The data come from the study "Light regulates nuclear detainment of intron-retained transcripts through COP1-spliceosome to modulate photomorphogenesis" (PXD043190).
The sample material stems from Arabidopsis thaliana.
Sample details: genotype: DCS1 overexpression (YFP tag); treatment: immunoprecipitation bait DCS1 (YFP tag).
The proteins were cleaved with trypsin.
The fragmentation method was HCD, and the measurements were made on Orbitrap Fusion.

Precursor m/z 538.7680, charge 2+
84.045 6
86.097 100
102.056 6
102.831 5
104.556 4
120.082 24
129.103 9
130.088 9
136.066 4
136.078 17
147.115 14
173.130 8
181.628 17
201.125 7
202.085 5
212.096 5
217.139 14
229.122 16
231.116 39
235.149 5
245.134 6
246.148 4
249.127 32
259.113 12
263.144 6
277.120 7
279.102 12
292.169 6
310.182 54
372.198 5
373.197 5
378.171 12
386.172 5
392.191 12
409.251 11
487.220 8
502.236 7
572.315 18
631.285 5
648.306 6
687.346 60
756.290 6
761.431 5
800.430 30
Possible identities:
1) EFIDYVYK, probability 0.99
Mods: none | Error: -1.1 ppm | Share of listed intensity explained: 75% | Bonds covered: 6 of 7 | Measured neutral mass: 1075.521 Da
Ions assigned:
E-H2O immonium: 84.05
L/I immonium: 86.10
a1+: 102.06
F immonium: 120.08
y1-H2O+: 129.10
y1-NH3+: 130.09
Y immonium: 136.08
y1+: 147.12
int. ID-CO: 201.13
int. ID: 229.12
int. YV-CO: 235.15
a2+: 249.13
b2-H2O+: 259.11
int. YV: 263.14
b2+: 277.12
int. DY: 279.10
y2-H2O+: 292.17
y2+: 310.18
b3-H2O+: 372.20
int. DYV: 378.17
y3+: 409.25
b4-H2O+: 487.22
y4+: 572.32
y5+: 687.35
y6+: 800.43